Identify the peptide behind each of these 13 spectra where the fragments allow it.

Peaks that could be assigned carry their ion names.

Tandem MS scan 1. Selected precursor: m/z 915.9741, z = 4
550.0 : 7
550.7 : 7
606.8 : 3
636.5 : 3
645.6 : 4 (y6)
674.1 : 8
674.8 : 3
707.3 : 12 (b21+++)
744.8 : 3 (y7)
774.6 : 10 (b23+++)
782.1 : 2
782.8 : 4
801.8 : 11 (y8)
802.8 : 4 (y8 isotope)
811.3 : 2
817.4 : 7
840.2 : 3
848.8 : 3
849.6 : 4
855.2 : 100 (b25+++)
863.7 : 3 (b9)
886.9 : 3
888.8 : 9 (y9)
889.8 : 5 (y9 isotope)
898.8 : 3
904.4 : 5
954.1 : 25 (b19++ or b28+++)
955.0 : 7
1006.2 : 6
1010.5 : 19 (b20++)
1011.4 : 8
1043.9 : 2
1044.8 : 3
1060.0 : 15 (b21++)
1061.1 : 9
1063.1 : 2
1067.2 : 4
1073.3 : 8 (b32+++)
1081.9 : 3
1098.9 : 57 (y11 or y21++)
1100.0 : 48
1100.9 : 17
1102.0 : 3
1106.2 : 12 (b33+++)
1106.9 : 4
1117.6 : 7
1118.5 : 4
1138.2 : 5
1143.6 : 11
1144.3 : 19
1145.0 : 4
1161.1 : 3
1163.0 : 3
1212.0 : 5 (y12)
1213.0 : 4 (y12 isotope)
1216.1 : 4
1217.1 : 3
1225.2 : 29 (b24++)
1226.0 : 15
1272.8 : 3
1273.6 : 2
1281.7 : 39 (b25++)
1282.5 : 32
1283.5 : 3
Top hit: HAGDLGNVVADDKGN[Deamidated]VDEVIVDSQIPLSGVNSVIGR picked at isotope +1
Match probability: 0.45
Runners-up: HAGDLGN[Deamidated]VVADDKGNVDEVIVDSQIPLSGVNSVIGR picked at isotope +1, probability 0.20; something unlisted, probability 0.35

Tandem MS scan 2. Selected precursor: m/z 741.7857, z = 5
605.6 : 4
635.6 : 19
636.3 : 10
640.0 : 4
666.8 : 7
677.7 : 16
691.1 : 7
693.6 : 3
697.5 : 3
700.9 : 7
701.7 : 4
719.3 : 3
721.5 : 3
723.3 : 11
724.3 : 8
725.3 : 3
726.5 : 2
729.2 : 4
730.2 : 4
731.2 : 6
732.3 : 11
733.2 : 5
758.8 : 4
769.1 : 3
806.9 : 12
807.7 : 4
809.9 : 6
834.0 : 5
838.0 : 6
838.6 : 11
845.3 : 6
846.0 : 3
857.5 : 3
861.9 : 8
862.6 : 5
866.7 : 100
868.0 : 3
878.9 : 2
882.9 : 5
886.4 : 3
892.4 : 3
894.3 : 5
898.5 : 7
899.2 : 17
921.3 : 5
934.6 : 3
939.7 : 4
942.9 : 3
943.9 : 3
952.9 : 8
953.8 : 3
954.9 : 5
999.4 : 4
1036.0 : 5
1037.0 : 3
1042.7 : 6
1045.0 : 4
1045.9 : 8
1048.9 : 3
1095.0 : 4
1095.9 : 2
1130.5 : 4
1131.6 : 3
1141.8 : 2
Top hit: unassigned

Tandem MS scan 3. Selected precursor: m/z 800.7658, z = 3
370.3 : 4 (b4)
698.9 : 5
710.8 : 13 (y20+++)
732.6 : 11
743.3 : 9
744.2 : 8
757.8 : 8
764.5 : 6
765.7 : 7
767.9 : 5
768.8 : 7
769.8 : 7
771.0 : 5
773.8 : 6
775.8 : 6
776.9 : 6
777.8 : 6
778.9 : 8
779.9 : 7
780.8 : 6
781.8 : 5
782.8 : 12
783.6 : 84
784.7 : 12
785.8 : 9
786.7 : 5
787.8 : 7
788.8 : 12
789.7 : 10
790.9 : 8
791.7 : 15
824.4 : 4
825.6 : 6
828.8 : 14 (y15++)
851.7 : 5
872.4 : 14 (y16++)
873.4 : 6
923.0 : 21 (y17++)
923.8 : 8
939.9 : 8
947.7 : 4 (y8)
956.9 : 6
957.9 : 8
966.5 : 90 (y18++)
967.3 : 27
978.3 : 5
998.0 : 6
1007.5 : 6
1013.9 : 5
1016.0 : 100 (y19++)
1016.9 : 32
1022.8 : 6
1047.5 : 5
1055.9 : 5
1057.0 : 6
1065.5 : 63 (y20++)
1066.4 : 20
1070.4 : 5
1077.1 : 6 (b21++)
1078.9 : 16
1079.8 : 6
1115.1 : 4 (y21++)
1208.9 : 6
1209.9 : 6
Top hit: GNVVVSTSSSLLHTAVDLKN[Deamidated]ETK
Match probability: 0.65
Runners-up: something unlisted, probability 0.35

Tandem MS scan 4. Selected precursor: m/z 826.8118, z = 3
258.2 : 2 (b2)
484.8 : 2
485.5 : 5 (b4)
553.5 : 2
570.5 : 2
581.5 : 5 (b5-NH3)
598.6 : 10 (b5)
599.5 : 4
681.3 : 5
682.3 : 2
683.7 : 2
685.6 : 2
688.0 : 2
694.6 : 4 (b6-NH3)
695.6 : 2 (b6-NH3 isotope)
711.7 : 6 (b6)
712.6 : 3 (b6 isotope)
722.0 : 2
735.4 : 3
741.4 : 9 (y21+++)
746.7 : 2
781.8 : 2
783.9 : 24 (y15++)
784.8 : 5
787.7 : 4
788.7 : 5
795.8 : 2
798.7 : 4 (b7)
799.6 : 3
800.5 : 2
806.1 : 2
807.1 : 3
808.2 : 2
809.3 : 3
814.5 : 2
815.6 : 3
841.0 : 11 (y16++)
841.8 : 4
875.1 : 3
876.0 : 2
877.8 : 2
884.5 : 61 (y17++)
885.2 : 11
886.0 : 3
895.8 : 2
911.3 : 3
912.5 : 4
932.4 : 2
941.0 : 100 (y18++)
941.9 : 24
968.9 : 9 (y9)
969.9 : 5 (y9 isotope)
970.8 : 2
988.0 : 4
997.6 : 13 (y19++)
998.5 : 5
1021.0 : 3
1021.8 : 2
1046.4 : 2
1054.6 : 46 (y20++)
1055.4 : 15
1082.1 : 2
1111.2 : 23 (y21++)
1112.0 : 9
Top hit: AWINIISNPVN[Deamidated]STVPIAAEVLKK
Match probability: 0.85
Runners-up: something unlisted, probability 0.15
Calculated monoisotopic mass: 2477.3894 Da

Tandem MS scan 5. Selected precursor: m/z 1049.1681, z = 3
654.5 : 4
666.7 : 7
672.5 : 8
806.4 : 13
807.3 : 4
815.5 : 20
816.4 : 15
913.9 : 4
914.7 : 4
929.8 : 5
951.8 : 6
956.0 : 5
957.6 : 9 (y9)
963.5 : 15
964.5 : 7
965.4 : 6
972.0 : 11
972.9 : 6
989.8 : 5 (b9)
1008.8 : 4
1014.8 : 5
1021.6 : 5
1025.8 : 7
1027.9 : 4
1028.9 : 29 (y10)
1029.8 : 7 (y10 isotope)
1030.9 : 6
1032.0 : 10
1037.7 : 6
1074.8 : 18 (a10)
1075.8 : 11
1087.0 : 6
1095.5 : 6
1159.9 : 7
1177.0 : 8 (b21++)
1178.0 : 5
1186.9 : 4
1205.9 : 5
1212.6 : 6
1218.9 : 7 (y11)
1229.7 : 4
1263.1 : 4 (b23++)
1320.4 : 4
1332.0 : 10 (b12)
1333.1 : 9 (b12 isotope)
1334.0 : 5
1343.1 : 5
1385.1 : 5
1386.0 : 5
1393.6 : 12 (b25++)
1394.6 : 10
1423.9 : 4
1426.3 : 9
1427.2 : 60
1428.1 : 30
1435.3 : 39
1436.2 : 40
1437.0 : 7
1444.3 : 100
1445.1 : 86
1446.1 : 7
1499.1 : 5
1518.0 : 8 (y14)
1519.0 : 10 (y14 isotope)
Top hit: GPIENLLDHLDNPTVNNAW[Trp->Kynurenin]AYATNFTPGS
Match probability: 0.25
Runners-up: something unlisted, probability 0.75

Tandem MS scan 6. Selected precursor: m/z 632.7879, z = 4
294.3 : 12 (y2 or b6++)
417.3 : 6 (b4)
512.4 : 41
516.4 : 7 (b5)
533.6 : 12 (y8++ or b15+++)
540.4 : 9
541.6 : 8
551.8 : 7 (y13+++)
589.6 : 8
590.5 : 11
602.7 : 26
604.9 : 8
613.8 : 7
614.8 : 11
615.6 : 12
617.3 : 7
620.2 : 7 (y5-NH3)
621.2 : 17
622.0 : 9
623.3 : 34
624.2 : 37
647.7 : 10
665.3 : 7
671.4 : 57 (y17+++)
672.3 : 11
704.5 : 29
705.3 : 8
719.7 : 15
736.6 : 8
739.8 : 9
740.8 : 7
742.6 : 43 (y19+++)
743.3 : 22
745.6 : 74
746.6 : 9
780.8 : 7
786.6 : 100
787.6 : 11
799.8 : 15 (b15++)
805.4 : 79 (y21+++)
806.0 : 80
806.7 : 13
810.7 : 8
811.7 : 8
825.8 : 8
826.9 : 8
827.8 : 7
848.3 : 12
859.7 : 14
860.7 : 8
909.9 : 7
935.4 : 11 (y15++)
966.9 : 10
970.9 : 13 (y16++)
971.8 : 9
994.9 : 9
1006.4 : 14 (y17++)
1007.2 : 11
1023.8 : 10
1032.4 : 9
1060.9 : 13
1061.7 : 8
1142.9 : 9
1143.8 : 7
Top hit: IGMDVAASEFHTSDHQYDLDFK picked at isotope +2
Match probability: 0.90
Runners-up: IGMDVAASEFHTSDHQ[Deamidated]YDLDFK picked at isotope +1, probability 0.05
Calculated monoisotopic mass: 2525.1169 Da

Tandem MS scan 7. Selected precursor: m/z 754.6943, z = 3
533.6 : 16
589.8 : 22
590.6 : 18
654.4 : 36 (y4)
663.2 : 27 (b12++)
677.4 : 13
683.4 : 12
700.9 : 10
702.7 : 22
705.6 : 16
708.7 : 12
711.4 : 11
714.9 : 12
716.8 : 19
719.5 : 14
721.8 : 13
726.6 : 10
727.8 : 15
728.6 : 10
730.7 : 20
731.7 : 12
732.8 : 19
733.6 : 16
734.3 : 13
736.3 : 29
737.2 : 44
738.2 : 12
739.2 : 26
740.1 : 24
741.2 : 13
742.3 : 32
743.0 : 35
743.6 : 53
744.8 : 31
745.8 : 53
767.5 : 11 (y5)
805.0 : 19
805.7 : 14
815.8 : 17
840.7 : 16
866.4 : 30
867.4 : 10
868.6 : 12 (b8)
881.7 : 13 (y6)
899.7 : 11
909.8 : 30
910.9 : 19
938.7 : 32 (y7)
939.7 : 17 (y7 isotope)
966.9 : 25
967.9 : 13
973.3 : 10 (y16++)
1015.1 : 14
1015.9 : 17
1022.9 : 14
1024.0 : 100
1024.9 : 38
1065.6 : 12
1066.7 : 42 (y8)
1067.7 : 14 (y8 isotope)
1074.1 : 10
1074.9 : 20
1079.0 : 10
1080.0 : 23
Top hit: FLGHNGEINTLQGNLNW[Dioxidation]M[Oxidation]R
Match probability: 0.40
Runners-up: something unlisted, probability 0.60

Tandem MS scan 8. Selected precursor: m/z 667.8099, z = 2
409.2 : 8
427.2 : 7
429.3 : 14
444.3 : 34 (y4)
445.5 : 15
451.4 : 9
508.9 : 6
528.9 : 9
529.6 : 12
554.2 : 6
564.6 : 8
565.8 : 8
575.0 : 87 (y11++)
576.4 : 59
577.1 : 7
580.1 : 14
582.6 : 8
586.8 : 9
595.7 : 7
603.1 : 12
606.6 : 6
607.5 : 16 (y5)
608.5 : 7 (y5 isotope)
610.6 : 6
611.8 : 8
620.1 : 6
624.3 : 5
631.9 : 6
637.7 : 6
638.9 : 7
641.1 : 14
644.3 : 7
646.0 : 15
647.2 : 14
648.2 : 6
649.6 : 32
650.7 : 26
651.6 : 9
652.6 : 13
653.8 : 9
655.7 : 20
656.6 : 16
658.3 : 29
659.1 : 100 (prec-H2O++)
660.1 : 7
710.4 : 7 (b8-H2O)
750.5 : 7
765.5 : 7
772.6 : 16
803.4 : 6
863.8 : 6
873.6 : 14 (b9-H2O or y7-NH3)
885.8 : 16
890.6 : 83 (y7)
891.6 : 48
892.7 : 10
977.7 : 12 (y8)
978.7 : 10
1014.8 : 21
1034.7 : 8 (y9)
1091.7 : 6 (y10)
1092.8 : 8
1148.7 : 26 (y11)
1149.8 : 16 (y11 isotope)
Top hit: SVGGGSPWYGPDR
Match probability: 0.99
Calculated monoisotopic mass: 1333.6051 Da

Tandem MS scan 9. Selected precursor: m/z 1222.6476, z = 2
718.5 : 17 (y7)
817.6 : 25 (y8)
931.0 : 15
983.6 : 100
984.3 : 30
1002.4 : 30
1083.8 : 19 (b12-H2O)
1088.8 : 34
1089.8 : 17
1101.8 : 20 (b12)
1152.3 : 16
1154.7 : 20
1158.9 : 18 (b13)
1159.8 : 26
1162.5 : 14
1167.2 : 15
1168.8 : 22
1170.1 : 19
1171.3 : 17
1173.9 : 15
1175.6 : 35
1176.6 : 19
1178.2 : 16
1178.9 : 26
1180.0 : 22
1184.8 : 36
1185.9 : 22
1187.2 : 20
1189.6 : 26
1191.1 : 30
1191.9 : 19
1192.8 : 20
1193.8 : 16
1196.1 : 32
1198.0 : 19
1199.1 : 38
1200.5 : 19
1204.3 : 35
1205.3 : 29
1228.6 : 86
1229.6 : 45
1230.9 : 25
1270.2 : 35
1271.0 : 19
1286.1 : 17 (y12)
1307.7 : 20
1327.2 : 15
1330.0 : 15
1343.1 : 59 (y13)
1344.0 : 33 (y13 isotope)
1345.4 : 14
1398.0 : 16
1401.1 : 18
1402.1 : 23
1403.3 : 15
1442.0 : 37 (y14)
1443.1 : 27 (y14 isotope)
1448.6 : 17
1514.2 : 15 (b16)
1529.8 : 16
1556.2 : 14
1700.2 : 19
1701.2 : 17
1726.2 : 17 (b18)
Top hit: DAGTTASTALLVGNQLIVANVGDSR picked at isotope +1
Match probability: 0.35
Runners-up: something unlisted, probability 0.65

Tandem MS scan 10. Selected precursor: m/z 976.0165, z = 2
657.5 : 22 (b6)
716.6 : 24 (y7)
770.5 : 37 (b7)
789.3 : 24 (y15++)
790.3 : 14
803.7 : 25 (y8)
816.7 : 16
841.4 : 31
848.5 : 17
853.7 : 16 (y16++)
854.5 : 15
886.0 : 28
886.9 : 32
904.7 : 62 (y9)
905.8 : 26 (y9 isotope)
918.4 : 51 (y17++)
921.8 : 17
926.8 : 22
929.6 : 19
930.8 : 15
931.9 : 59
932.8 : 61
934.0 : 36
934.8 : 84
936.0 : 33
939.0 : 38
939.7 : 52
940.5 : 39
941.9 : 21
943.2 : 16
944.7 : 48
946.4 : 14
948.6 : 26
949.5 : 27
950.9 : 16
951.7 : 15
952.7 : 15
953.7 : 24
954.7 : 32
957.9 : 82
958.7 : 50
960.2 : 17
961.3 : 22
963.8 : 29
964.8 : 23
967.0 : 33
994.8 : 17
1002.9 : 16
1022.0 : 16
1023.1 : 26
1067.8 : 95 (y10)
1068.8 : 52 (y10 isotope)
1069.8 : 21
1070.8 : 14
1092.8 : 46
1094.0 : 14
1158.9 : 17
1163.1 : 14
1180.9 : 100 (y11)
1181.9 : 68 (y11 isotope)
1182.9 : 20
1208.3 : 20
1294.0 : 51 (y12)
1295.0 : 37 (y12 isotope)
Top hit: DEELGLIIYTSGTTGRPK picked at isotope +1
Match probability: 0.99
Calculated monoisotopic mass: 1949.0106 Da | Organism: Selaginella moellendorffii

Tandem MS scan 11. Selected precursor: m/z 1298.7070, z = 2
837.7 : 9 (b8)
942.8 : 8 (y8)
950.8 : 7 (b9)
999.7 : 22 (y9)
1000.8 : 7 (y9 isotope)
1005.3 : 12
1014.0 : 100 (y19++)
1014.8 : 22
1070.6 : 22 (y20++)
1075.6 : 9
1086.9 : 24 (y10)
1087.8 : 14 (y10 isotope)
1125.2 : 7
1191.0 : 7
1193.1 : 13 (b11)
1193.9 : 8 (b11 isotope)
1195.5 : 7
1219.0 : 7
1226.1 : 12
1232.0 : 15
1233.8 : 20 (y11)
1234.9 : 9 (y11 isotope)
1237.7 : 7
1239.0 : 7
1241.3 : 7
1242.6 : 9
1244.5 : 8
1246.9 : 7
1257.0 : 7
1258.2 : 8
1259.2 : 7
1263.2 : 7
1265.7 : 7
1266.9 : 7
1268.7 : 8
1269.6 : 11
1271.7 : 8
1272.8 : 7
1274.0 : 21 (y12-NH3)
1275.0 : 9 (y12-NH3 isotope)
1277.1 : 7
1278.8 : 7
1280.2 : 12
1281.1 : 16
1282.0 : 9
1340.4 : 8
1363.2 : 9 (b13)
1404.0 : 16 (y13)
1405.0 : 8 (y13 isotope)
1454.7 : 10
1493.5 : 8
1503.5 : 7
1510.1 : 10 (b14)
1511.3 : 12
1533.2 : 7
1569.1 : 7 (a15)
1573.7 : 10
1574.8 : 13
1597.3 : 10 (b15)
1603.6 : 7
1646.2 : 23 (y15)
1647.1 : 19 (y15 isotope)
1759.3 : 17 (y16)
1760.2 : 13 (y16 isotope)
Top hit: LTELLPGIINQLGFSGPDNLENLK picked at isotope +1
Match probability: 0.85
Runners-up: something unlisted, probability 0.15
Calculated monoisotopic mass: 2594.3956 Da | Organism: Selaginella moellendorffii

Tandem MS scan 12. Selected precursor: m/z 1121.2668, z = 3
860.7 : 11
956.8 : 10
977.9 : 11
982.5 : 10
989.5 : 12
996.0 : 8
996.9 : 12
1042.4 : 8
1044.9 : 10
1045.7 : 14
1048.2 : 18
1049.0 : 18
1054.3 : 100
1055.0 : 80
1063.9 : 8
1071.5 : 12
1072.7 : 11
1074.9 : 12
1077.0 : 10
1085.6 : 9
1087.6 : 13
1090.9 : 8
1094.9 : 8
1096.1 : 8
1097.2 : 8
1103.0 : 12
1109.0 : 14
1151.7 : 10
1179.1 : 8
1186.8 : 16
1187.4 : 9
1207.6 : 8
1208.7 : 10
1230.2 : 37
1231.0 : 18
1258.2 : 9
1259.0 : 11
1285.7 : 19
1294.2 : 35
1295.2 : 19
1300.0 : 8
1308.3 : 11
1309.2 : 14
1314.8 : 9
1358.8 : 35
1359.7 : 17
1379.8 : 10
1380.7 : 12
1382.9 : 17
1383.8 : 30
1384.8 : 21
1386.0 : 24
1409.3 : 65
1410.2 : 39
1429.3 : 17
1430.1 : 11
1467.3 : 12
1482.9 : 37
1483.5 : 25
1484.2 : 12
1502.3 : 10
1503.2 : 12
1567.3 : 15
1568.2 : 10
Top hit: unassigned

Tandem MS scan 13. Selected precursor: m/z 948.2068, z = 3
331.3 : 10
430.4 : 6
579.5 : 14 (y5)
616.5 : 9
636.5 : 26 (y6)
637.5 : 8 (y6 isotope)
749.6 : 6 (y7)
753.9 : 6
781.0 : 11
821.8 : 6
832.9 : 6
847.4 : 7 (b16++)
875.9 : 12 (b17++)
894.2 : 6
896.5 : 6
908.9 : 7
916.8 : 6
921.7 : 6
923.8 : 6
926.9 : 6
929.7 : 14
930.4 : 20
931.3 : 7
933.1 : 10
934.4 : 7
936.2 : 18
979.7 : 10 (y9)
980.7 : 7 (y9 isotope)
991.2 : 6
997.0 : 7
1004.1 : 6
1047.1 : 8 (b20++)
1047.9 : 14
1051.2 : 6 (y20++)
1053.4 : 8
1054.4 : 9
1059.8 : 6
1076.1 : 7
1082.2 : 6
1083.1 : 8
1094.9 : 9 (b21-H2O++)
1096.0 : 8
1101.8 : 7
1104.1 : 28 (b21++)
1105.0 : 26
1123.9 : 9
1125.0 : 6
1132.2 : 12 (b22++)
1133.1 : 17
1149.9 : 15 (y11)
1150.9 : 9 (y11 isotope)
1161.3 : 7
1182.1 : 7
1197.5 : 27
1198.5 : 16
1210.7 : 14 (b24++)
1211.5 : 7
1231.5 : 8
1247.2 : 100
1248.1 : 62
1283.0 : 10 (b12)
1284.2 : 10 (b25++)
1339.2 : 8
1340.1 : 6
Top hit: GDVKDILLLDVTPLSLGIETLGGVFTR picked at isotope +1
Match probability: 0.99
Calculated monoisotopic mass: 2840.5899 Da

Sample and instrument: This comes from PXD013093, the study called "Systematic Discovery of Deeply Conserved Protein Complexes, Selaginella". Taxon: Selaginella moellendorffii. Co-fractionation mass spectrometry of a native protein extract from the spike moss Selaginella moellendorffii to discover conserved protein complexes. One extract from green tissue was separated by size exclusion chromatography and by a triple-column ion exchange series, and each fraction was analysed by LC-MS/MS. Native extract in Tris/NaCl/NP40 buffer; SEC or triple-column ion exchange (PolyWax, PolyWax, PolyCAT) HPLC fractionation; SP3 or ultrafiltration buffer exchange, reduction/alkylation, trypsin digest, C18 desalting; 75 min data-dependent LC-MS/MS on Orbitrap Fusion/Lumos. The peptides result from digestion with trypsin. MS instrument: Orbitrap Fusion Lumos. Fragments were measured at unit resolution, so match them within 0.5 m/z.